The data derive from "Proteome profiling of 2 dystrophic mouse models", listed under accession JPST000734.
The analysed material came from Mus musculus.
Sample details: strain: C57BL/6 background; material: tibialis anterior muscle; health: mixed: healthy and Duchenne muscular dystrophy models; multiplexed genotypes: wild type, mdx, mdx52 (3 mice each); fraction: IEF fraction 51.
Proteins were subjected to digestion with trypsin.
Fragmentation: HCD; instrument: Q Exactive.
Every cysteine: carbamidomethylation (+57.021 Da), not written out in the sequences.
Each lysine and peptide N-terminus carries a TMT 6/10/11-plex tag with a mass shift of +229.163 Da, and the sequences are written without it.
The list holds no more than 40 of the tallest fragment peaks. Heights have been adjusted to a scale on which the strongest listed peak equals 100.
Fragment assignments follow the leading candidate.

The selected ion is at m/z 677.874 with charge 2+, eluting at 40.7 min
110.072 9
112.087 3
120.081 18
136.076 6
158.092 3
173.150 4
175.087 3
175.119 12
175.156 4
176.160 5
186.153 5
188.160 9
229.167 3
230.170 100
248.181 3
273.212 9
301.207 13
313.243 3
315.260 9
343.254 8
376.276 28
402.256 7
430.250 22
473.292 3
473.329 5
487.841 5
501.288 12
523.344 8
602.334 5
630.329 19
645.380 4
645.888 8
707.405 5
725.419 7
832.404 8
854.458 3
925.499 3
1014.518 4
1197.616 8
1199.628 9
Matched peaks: [(120.081, "immonium F"), (230.170, "intact tag"), (273.212, "a(1)"), (301.207, "b(1)"), (376.276, "y(1)"), (402.256, "a(2)"), (430.250, "b(2)"), (473.292, "a(3)"), (501.288, "b(3)"), (523.344, "y(2)"), (602.334, "a(4)"), (630.329, "b(4)"), (707.405, "y(3)-18"), (725.419, "y(3)"), (832.404, "b(5)"), (854.458, "y(4)"), (925.499, "y(5)")]
Proposed sequence: AEAEW[Oxidation]FK
Assignment confidence: 0.90
Molecular formula: C58[13C]8H97N11[15N]2O17
Share of listed intensity explained: 67%
Backbone bonds with an ion: 6 of 6
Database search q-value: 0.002
Protein match: Titin (Ttn, A2ASS6)
Taxon: Mus musculus
Observed mass: 1353.733 Da
Order not shown by the fragments: none